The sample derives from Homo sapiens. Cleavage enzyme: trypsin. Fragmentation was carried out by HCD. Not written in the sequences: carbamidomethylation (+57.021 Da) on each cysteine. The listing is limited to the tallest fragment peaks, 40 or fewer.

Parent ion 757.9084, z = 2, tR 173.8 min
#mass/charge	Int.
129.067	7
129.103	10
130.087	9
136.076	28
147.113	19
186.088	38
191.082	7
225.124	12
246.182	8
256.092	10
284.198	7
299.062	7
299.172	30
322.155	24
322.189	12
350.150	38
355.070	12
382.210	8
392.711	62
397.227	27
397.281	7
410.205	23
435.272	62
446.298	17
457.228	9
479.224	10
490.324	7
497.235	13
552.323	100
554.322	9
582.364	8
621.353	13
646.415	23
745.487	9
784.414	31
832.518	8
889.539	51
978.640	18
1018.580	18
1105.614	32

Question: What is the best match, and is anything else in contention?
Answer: [Gln->pyro-Glu]-QLGQSEGSVSLSLVK
Confidence: almost certain

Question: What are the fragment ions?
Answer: 129.10: y1-H2O, 130.09: y1-NH3, 147.11: y1, 225.12: b2, 246.18: y2, 299.17: int. LGQ, 382.21: a4, 410.21: b4, 446.30: y4, 479.22: b5-H2O, 497.24: b5, 646.42: y6, 745.49: y7, 832.52: y8, 889.54: y9, 1018.58: y10, 1105.61: y11